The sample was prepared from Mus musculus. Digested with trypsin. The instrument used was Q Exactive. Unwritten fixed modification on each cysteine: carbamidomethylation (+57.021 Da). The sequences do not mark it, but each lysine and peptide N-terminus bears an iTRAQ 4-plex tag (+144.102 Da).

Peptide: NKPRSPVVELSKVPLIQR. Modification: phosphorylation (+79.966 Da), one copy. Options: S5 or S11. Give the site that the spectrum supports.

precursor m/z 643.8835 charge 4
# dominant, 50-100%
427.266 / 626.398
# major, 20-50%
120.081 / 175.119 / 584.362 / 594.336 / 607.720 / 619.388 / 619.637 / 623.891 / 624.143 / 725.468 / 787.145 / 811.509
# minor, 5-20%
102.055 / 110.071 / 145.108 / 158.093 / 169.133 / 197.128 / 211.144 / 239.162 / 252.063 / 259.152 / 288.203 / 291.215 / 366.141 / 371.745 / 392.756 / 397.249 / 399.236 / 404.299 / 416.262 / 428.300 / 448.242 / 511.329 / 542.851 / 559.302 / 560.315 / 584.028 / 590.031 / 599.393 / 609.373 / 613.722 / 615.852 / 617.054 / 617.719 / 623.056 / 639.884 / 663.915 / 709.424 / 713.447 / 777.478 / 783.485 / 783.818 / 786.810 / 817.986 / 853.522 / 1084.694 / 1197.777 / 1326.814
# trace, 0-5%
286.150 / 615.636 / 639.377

Modified at S5: NKPRS[Phospho]PVVELSKVPLIQR. The observation of y9^2+ at 599.393, y11^2+ at 713.447 and y13^2+ at 811.509 is consistent with S5 and inconsistent with S11.

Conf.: 99%
Fragment annotation:
y5: 626.398
b5-98^2+: 427.266
y1: 175.119
p-98^4+: 619.388
p-98^4+ M+1: 619.637
y6: 725.468
y13^2+: 811.509
b4^2+: 392.756
y5-17: 609.373
internal PV-28: 169.133
imm E: 102.055
whole tag: 145.108
y9^2+: 599.393
internal PL: 211.144
internal PV: 197.128
y11^2+: 713.447
b5-98: 853.522
y10^2+: 663.915
y8^2+: 542.851
y8: 1084.694
y10: 1326.814
y1-17: 158.093
y9: 1197.777
y3: 416.262
b1: 259.152
y3-17: 399.236
y2-17: 286.150
p-18^4+: 639.377